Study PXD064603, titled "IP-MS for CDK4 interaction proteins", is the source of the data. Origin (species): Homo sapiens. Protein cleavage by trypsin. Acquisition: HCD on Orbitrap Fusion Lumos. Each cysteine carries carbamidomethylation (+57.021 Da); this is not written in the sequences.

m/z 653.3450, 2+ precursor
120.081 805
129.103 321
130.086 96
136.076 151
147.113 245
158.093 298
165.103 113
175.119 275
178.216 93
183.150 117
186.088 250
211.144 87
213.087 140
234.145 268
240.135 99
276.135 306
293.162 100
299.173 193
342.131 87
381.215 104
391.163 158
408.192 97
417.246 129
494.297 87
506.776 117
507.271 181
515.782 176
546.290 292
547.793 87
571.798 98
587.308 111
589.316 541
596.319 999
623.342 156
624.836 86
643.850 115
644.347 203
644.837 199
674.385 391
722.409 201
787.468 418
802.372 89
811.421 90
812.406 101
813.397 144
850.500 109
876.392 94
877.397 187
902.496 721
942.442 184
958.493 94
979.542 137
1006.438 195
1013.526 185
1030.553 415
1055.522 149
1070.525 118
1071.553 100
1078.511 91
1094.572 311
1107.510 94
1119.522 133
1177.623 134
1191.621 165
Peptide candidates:
1) GAFQDLKELER [0.99]
Chemical formula: C57H92N16O19; Calculated monoisotopic mass: 1304.6725 Da; Precursor error: +2.3 ppm; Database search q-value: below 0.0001; Protein match: Slit homolog 2 protein (SLIT2, O94813); Organism: Homo sapiens; Measured neutral mass: 1304.675 Da; Residues whose order the peaks leave open: L9-E10
Peak labels:
m/z 120.081: imm. F
m/z 902.496: y7
m/z 589.316: y9++
m/z 787.468: y6
m/z 1030.553: y8
m/z 674.385: y5
m/z 276.135: b3
m/z 158.093: y1-NH3
m/z 546.290: y4
m/z 175.119: y1
m/z 644.837: parent-NH3++
m/z 1013.526: y8-NH3
m/z 507.271: y8-NH3++
m/z 515.782: y8++
m/z 391.163: int FQD
m/z 1177.623: y9
m/z 417.246: y3
m/z 506.776: y8-H2O++
m/z 624.836: y10++